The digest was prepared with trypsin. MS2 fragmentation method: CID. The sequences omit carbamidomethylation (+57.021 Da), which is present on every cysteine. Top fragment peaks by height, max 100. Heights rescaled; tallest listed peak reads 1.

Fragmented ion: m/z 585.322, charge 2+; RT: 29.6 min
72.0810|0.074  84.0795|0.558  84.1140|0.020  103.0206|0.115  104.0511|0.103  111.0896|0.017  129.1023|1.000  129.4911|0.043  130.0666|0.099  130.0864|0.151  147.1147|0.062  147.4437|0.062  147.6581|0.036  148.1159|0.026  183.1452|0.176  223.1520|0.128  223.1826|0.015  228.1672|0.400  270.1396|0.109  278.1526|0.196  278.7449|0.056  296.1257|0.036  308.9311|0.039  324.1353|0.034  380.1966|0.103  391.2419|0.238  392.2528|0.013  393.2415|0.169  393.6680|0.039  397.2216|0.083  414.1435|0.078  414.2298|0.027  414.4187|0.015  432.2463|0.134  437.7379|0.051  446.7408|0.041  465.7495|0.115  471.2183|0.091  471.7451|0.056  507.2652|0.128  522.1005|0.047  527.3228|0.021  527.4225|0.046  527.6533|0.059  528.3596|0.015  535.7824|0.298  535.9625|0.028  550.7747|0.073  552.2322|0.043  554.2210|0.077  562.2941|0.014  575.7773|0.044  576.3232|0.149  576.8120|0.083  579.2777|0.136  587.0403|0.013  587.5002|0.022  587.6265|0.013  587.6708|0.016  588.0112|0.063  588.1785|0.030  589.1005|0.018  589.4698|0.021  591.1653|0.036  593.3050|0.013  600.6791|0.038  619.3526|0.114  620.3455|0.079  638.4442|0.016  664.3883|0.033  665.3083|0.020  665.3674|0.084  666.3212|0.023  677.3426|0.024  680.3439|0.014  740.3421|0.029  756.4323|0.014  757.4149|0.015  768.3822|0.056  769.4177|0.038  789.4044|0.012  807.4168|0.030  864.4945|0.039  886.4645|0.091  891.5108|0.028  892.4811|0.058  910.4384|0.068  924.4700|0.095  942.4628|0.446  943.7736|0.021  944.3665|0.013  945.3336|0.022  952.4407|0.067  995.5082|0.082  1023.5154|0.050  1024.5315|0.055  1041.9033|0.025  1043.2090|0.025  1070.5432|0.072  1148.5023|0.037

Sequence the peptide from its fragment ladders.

The precursor ion at m/z 585.322 carries charge 2+, so its neutral mass is 1168.629 Da.

y ladder, starting at 19.018 for water plus a proton, read from the C-terminus:
y1 147.1147: +128.0969 = K
y2 278.1526: +131.0379 = M
y3 391.2419: +113.0893 = L/I
y5 619.3526: +228.1107 = possibly D + L/I, or E + V, or M + P (order not shown)
y? 942.4628: +323.1102 = possibly C(+57.02) + Y (order not shown)
y? 1070.5432: +128.0804 = K
The last y ion falls 99.09 short of MH+, which corresponds to V

b ladder, starting at 1.007 for a proton, read from the N-terminus:
b2 228.1672: +227.1599 = possibly K + V (order not shown)
b? 414.2298: +186.0626 = possibly W, or A + D, or E + G (order not shown)
b? 664.3883: +250.1585 = possibly H + L/I (order not shown)
b? 892.4811: +228.0928 = possibly D + L/I, or E + V, or M + P, or N + N (order not shown)
b? 1023.5154: +131.0343 = M
How far from the last b ion to MH+ minus water? 128.11 = K

b 414.2298 plus y 619.3526 differs from the neutral mass plus two protons by 137.06 = H
b 664.3883 plus y 619.3526 differs from the neutral mass plus two protons by 113.10 = L/I
b 664.3883 plus y 391.2419 differs from the neutral mass plus two protons by 115.01 = D

From these steps alone: VK[186.0626 Da]HLDLMK. L is written for L/I.

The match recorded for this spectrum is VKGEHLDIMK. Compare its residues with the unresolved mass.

GE accounts for the 186.0626 gap (calc. 186.064).
Its calculated mass is 1168.627 Da, and the precursor gives 1168.629.

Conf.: firm, 99%
Fragment annotation:
72.0810 → immonium V
84.0795 → immonium K-NH3
104.0511 → immonium M
129.1023 → y1-H2O
130.0864 → y1-NH3
147.1147 → y1
228.1672 → b2
278.1526 → y2
391.2419 → y3
414.2298 → b4
437.7379 → b8-H2O²⁺
446.7408 → b8²⁺
471.7451 → y8²⁺
535.7824 → y9²⁺
576.3232 → precursor-H2O²⁺
576.8120 → precursor-NH3²⁺
619.3526 → y5
664.3883 → b6
892.4811 → b8
924.4700 → y8-H2O
942.4628 → y8
1023.5154 → b9
1070.5432 → y9